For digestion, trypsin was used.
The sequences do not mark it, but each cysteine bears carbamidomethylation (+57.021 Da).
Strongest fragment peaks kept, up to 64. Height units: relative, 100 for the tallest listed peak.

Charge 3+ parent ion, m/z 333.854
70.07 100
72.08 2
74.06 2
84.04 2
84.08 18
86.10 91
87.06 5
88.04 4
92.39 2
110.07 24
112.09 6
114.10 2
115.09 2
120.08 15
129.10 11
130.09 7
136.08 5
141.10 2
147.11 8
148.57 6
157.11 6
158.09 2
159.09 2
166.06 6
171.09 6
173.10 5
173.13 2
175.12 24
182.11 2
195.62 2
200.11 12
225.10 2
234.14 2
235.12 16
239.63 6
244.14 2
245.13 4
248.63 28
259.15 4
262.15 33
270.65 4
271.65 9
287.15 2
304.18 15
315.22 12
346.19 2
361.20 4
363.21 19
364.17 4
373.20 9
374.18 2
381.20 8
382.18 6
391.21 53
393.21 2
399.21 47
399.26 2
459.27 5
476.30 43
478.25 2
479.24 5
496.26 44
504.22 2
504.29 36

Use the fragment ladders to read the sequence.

The precursor m/z of 333.854 at charge 3+ translates to a neutral mass of 998.540 Da.

y ladder, starting at 19.018 for water plus a proton, read from the C-terminus:
y1 175.12: +156.10 = R
y2 262.15: +87.03 = S
y3 399.21: +137.06 = H
y4 496.26: +97.05 = P
Subtract the last y ion from the whole peptide (MH+): 503.29 = an open gap

b ions in order from the N-terminus, measured from a proton (1.007):
b2 304.18: +303.17 = a mass that would fit F + R
b3 391.21: +87.03 = S
b4 504.29: +113.08 = L/I

That gives <303.17>SLPHSR; these steps do not settle the rest. I and L are not distinguished.

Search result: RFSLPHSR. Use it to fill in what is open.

303.17 Da is RF, whose residues add up to 303.170.
Whole peptide: calculated 998.541 Da, measured 998.540.

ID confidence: 99%
Matched peaks: 70.07 is imm P | 86.10 is imm L/I | 110.07 is imm H | 112.09 is imm R-NH3 | 120.08 is imm F | 157.11 is y1-H2O | 158.09 is y1-NH3 | 175.12 is y1 | 200.11 is y3^2 | 225.10 is int(HS) | 235.12 is int(PH) | 239.63 is y4-H2O^2 | 244.14 is y2-H2O | 245.13 is y2-NH3 | 248.63 is y4^2 | 262.15 is y2 | 287.15 is b2-NH3 | 304.18 is b2 | 361.20 is b6-NH3^2 | 363.21 is a3 | 373.20 is b3-H2O | 374.18 is b3-NH3 | 381.20 is y3-H2O | 382.18 is y3-NH3 | 391.21 is b3 | 399.21 is y3 | 476.30 is a4 | 478.25 is y4-H2O | 479.24 is y4-NH3 | 496.26 is y4 | 504.29 is b4